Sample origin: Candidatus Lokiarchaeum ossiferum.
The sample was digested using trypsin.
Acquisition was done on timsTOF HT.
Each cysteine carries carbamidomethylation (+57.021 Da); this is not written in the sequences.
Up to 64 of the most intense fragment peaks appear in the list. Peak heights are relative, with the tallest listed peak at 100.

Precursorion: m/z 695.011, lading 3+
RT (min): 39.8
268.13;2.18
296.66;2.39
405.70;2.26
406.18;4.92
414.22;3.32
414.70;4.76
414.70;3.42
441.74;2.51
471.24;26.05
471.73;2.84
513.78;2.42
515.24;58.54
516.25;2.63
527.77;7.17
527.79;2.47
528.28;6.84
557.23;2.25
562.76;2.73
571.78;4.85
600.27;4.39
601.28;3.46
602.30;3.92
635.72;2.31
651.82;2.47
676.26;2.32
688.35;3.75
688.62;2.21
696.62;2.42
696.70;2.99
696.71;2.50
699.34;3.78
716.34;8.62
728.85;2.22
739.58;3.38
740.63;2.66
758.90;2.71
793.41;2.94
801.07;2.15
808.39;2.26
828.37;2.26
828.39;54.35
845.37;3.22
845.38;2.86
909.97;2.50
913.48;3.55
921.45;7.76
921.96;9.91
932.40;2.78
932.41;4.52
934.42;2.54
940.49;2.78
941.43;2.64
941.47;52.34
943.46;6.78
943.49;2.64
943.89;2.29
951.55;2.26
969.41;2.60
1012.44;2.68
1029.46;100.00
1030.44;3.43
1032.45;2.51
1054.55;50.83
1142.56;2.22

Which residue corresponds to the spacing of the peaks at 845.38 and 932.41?
The spacing comes out at 87.03. That corresponds to serine (S), residue mass 87.03.

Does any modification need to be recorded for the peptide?
No.

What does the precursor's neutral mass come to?
2082.011 Da = 3 × (m/z − 1.00728).

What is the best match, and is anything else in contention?
RQEEGVELIPSENYTYR
Confidence in the match: 99%

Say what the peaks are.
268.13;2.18 [?]
296.66;2.39 [?]
405.70;2.26 [b7-18^2]
406.18;4.92 [b7-17^2]
414.22;3.32 [b3]
414.70;4.76 [b7^2]
414.70;3.42 [?]
441.74;2.51 [?]
471.24;26.05 [b8^2]
471.73;2.84 [?]
513.78;2.42 [?]
515.24;58.54 [y8^2]
516.25;2.63 [?]
527.77;7.17 [b9^2]
527.79;2.47 [?]
528.28;6.84 [?]
557.23;2.25 [?]
562.76;2.73 [?]
571.78;4.85 [y9^2]
600.27;4.39 [b5]
601.28;3.46 [?]
602.30;3.92 [y4]
635.72;2.31 [?]
651.82;2.47 [?]
676.26;2.32 [?]
688.35;3.75 [?]
688.62;2.21 [?]
696.62;2.42 [?]
696.70;2.99 [?]
696.71;2.50 [?]
699.34;3.78 [b6]
716.34;8.62 [y5]
728.85;2.22 [?]
739.58;3.38 [?]
740.63;2.66 [?]
758.90;2.71 [?]
793.41;2.94 [?]
801.07;2.15 [?]
808.39;2.26 [?]
828.37;2.26 [y6-17]
828.39;54.35 [b7]
845.37;3.22 [?]
845.38;2.86 [y6]
909.97;2.50 [?]
913.48;3.55 [a8]
921.45;7.76 [?]
921.96;9.91 [?]
932.40;2.78 [?]
932.41;4.52 [y7]
934.42;2.54 [?]
940.49;2.78 [?]
941.43;2.64 [?]
941.47;52.34 [b8]
943.46;6.78 [?]
943.49;2.64 [?]
943.89;2.29 [?]
951.55;2.26 [?]
969.41;2.60 [?]
1012.44;2.68 [y8-17]
1029.46;100.00 [y8]
1030.44;3.43 [?]
1032.45;2.51 [?]
1054.55;50.83 [b9]
1142.56;2.22 [y9]

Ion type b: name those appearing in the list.
b3, b5, b6, b7, b8 and b9.

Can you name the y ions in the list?
y4, y5, y6, y7, y8 and y9.